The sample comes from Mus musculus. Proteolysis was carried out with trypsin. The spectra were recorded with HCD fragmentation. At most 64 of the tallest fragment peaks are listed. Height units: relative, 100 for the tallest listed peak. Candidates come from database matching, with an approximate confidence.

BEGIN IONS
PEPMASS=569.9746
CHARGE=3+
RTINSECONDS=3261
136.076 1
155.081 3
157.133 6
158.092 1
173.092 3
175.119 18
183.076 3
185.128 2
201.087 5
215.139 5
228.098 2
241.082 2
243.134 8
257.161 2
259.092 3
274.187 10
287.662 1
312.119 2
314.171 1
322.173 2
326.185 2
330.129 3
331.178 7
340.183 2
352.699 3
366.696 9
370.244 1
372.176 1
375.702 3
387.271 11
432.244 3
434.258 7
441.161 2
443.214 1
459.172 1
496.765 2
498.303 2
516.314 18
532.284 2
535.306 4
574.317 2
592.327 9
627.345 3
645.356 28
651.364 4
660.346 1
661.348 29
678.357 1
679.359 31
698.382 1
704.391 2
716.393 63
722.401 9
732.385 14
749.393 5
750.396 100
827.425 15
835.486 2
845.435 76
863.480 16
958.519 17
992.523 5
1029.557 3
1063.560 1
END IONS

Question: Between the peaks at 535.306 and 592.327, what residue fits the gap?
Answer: The spacing of 57.021 matches glycine (G), whose residue mass is 57.021.

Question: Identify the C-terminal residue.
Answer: R, arginine.

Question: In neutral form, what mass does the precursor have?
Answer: The neutral mass is 1706.902 Da, from (m/z − 1.00728) × 3.

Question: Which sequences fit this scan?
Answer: [+304.2071]-ETGSAIEAEELVR (near certain)

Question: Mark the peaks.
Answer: 750.396 is b5, 845.435 is y7, 716.393 is y6, 679.359 is b4, 661.348 is b4-18, 645.356 is y5, 175.119 is y1, 516.314 is y4, 958.519 is y8, 863.480 is b6, 827.425 is y7-18, 732.385 is b5-18, 387.271 is y3, 274.187 is y2, 722.401 is a5, 592.327 is b3, 243.134 is internal IE, 434.258 is b1, 157.133 is internal AI-28, 992.523 is b7, 215.139 is internal IE-28, 201.087 is internal EA, 535.306 is b2, 651.364 is a4, 173.092 is internal EA-28, 627.345 is y5-18, 330.129 is internal EAE, 259.092 is internal EE, 1029.557 is y9, 183.076 is internal EA-18, 257.161 is y2-17, 312.119 is internal EAE-18, 241.082 is internal EE-18, 835.486 is a6, 498.303 is y4-18, 185.128 is internal AI, 574.317 is b3-18, 158.092 is y1-17, 314.171 is internal AIE, 1063.560 is b8, 443.214 is internal IEAE, 698.382 is y6-18, 459.172 is internal EAEE, 370.244 is y3-17, 372.176 is internal EEL

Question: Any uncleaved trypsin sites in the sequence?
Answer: No, none.

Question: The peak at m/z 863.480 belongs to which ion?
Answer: m/z 863.480, ion b6, the first 6 residues (ETGSAI), charge 1+.